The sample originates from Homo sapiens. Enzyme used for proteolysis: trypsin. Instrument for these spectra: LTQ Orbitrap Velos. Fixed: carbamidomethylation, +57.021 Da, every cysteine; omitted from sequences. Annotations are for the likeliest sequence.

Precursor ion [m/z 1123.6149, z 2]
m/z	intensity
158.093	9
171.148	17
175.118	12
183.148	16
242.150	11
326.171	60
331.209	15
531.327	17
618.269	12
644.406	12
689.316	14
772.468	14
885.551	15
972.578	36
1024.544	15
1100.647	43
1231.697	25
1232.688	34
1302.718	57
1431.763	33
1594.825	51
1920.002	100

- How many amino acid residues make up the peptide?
  Length: 20 residues.

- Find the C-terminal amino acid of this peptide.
  Arginine, written R.

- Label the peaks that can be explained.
  * 1920.002 = y17
* 326.171 = int. PLD
* 1302.718 = y12
* 1594.825 = y14
* 1100.647 = y10
* 972.578 = y9
* 1431.763 = y13
* 1231.697 = y11
* 531.327 = y5
* 171.148 = a2
* 1024.544 = y18^2
* 885.551 = y8
* 331.209 = y3
* 772.468 = y7
* 689.316 = int. PLDYEA
* 175.118 = y1
* 644.406 = y6
* 242.150 = int. LQ
* 158.093 = y1-17

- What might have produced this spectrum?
  VVKPLDYEAMQSLQLSIGVR (almost certain, 99%)

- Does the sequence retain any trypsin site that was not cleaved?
  Count: 0.

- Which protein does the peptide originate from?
  Desmoglein-1 (DSG1, Q02413), residues 333 to 352.

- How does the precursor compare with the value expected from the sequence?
  Expected m/z 1123.6143; deviation +0.5 ppm.

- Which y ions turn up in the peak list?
  y1, y3, y5, y6, y7, y8, y9, y10, y11, y12, y13, y14, y17 and y18.